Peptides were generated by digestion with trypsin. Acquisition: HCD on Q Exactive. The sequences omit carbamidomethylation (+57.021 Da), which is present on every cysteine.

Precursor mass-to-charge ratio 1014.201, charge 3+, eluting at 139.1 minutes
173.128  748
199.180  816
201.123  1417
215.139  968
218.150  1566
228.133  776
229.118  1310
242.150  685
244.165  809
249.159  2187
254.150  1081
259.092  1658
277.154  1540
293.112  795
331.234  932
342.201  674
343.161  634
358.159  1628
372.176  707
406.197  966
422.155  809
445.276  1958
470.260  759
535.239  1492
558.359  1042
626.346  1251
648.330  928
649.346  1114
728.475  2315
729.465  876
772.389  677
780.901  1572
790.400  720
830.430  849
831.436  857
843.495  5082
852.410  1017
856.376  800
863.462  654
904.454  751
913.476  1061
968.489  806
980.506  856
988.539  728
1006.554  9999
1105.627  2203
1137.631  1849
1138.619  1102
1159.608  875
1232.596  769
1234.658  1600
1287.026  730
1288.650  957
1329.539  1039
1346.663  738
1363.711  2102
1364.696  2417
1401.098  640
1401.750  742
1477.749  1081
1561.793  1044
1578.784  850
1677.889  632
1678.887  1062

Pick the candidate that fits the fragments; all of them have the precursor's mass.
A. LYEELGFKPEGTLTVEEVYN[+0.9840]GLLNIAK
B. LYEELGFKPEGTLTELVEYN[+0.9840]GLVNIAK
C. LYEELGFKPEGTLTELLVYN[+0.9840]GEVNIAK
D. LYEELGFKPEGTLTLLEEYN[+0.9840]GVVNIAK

LYEELGFKPEGTLTVEEVYN[+0.9840]GLLNIAK, candidate A. Matched fragment ions of the b and y series: 20 for A, 12 for B, 12 for C and 12 for D.

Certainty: 0.99
Ions assigned:
- y9, 1006.554
- y8, 843.495
- y7, 728.475
- y10, 1105.627
- a2, 249.159
- y12, 1363.711
- y4, 445.276
- internal EE, 259.092
- internal VEE, 358.159
- y11, 1234.658
- b14-H2O^2, 780.901
- y2, 218.150
- b2, 277.154
- b4, 535.239
- y2-NH3, 201.123
- internal VE, 229.118
- b13, 1477.749
- b15 iso1, 1678.887
- b14-NH3, 1561.793
- y5, 558.359
- b7, 852.410
- internal TL, 215.139
- b3, 406.197
- y3, 331.234
- b5, 648.330
- y21-H2O^2, 1159.608
- b8, 980.506
- b14, 1578.784
- b15-H2O^2, 830.430
- internal YEE, 422.155
- b17^2, 968.489
- internal YE, 293.112
- internal LN, 228.133
- b12-H2O, 1346.663
- internal EEL, 372.176
- b15, 1677.889